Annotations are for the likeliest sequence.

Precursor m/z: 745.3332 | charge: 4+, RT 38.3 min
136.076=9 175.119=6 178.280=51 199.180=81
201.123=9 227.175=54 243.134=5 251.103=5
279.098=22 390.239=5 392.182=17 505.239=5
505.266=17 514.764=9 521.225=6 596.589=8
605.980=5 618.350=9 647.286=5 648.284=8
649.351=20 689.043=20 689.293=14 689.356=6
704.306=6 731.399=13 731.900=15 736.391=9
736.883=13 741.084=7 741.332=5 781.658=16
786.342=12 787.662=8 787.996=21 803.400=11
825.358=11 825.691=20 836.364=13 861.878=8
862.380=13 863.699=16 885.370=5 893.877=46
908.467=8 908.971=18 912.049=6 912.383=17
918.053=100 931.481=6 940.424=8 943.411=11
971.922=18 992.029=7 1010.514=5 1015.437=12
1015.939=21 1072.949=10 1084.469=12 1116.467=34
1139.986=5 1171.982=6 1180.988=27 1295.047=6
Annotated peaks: 136.08 [imm. Y]; 175.12 [y1]; 199.18 [a2]; 227.18 [b2]; 243.13 [IE internal]; 251.10 [YD-CO internal]; 279.10 [YD internal]; 390.24 [b3]; 392.18 [IYD internal]; 505.24 [y8++]; 505.27 [b4]; 521.23 [YDIE internal]; 618.35 [b5]; 647.29 [y10++]; 648.28 [y16+++]; 704.31 [y11++]; 741.08 [p-NH3++++]; 741.33 [p-NH3++++ isotope]; 787.66 [y20+++]; 788.00 [y20+++ isotope]; 825.36 [y21+++]; 825.69 [y21+++ isotope]; 836.36 [y13++]; 861.88 [y14-CH4SO++]; 862.38 [y14-CH4SO++ isotope]; 863.70 [y22+++]; 885.37 [y14-NH3++]; 893.88 [y14++]; 918.05 [y23+++]; 943.41 [y15++]; 971.92 [y16++]; 1015.44 [y17++]; 1015.94 [y17++ isotope]; 1072.95 [y18++]; 1084.47 [y19-CH4SO++]; 1116.47 [y19++]; 1171.98 [y20-H2O++]; 1180.99 [y20++]; 1295.05 [y22++]
First choice: IIYDIESDSGVDTYNM[Oxidation]HTEGFDERR - 99%
Chemical formula: C126H188N34O48S
Theoretical neutral mass: 2977.3036 Da
Error: +0.0 ppm
Explained intensity: 69%
Bond coverage: 15 of 24

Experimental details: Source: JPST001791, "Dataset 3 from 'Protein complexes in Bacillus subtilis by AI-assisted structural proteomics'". The sample derives from Bacillus subtilis subsp. subtilis str. 168. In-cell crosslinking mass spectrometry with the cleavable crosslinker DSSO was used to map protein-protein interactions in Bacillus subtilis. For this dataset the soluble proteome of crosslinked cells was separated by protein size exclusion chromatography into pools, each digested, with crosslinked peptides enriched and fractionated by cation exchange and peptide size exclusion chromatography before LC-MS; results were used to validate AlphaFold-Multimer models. Experimental condition: strain: 168; material: cells, soluble proteome; treatment: in-cell crosslinking with DSSO; extract: crosslinked peptides enriched by cation exchange and size exclusion chromatography. Enzymatic digestion was performed using trypsin. The experiment used Orbitrap Fusion Lumos as its mass spectrometer.